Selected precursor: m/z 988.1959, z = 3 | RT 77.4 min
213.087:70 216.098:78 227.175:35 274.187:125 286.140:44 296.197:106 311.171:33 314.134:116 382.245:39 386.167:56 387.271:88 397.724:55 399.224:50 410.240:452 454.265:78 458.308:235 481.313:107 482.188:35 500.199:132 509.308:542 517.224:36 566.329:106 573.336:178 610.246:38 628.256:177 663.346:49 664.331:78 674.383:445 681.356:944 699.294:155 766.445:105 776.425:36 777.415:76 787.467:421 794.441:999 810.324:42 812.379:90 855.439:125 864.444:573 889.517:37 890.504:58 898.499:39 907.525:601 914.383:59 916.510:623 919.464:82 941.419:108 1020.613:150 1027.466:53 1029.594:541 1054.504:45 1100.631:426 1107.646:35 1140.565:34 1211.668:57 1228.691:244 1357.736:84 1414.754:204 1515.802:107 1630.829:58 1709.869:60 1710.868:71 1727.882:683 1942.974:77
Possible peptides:
* [Delta:H(2)C(2)]-LGVNVGDLLISQPDTGEQALEITDALVR (85%)
Modified residues: an acetaldehyde adduct on the N-terminus | Calculated monoisotopic mass: 2961.5659 Da | Mass error: -0.0 ppm | Bonds covered: 24 of 27 | Protein match: Protein RecA (recA, Q0KE78) | Protein positions: 116-143 | Taxon: Cupriavidus necator | Observed mass: 2961.566 Da
Peak annotations: 274.187 -> y2 | 387.271 -> y3 | 458.308 -> y4 | 573.336 -> y5 | 674.383 -> y6 | 787.467 -> y7 | 916.510 -> y8 | 1029.594 -> y9 | 1100.631 -> y10 | 1228.691 -> y11 | 1357.736 -> y12 | 1414.754 -> y13 | 1515.802 -> y14 | 1630.829 -> y15 | 1727.882 -> y16 | 864.444 -> y16(2+) | 1942.974 -> y18 | 296.197 -> b3 | 410.240 -> b4 | 509.308 -> b5 | 566.329 -> b6 | 681.356 -> b7 | 794.441 -> b8 | 907.525 -> b9 | 1020.613 -> b10 | 1107.646 -> b11 | 898.499 -> y8-H2O | 1211.668 -> y11-NH3 | 1709.869 -> y16-H2O | 1710.868 -> y16-NH3 | 855.439 -> y16-H2O(2+) | 919.464 -> y17-H2O(2+) | 663.346 -> b7-H2O | 664.331 -> b7-NH3 | 776.425 -> b8-H2O | 777.415 -> b8-NH3 | 889.517 -> b9-H2O | 890.504 -> b9-NH3 | 382.245 -> a4 | 481.313 -> a5 | 766.445 -> a8 | 213.087 -> int(PD) | 216.098 -> int(SQ) | 227.175 -> int(LL) | 286.140 -> int(GDL) | 314.134 -> int(PDT) | 386.167 -> int(NVGD) | 399.224 -> int(GDLL) | 500.199 -> int(PDTGE) | 628.256 -> int(PDTGEQ)

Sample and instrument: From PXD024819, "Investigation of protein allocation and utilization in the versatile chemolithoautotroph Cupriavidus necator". The sample was sourced from Cupriavidus necator H16. Conditions of this sample: strain: H16 (DSM 428); genome: GCA_000009285.2; material: whole cells; setting: chemostat steady state; medium: minimal medium, ammonium limitation (fructose carbon source); dilution rate: 0.25 per hour. Cleavage enzyme: trypsin. Instrument and fragmentation method: Q Exactive HF, HCD.